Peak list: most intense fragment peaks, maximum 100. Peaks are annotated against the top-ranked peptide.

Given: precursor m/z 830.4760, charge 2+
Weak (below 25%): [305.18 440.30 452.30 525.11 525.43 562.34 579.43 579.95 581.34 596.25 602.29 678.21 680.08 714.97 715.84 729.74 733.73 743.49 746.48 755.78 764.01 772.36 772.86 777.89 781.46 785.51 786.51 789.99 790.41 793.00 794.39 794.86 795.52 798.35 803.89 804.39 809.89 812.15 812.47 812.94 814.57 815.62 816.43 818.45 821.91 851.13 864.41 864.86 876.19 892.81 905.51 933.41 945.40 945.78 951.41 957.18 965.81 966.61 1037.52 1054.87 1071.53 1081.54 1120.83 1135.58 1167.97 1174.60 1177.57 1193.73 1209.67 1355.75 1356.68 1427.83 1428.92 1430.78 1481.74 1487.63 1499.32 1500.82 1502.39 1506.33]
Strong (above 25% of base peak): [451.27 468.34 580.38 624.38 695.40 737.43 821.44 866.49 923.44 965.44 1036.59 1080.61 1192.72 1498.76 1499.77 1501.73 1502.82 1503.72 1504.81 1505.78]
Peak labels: 451.27 -> y1 +K(tmtpro), 580.38 -> y2 +E, 695.40 -> y3 +D, 794.39 -> y4 +V, 923.44 -> y5 +E, 1036.59 -> y6 +I, 1135.58 -> y7 +V, 1192.72 -> y8 +G, 468.34 -> b1 +(tmtpro)-Y, 525.43 -> b2 +G, 624.38 -> b3 +V, 737.43 -> b4 +I, 866.49 -> b5 +E, 965.44 -> b6 +V, 1080.61 -> b7 +D, 1209.67 -> b8 +E, 562.34 -> y2-H2O, 905.51 -> y5-H2O, 1174.60 -> y8-H2O, 440.30 -> a1, 821.44 -> precursor-H2O 2+, 452.30 -> y1 M+1, 581.34 -> y2 M+1, 1037.52 -> y6 M+1, 1081.54 -> b7 M+1, 1193.73 -> y8 M+1
Best match: (tmtpro)-YGVIEVDEK(tmtpro)
How sure: 99%
Modified residues: a TMTpro tag on the N-terminus and a TMTpro tag on K9
Elemental formula: C63[13C]14H124N12[15N]4O23
Calculated mass: 1658.9376 Da
Mass error: -0.1 ppm
Source protein: Lipid II isoglutaminyl synthase (glutamine-hydrolyzing) subunit MurT (murT, A0ABY3WQN4)
Taxon: Streptomyces formicae
Neutral mass: 1658.937 Da

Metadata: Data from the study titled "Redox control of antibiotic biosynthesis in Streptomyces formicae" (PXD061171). The sample was taken from Streptomyces formicae. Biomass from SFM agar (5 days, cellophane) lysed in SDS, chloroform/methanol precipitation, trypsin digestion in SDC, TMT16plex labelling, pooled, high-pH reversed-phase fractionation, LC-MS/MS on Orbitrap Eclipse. Experimental condition: material: whole-cell biomass; medium: SFM agar; time: 5 days growth. For digestion, trypsin was used. These are CID spectra acquired on Orbitrap Eclipse. MS2 resolution: low (0.5 m/z tolerance).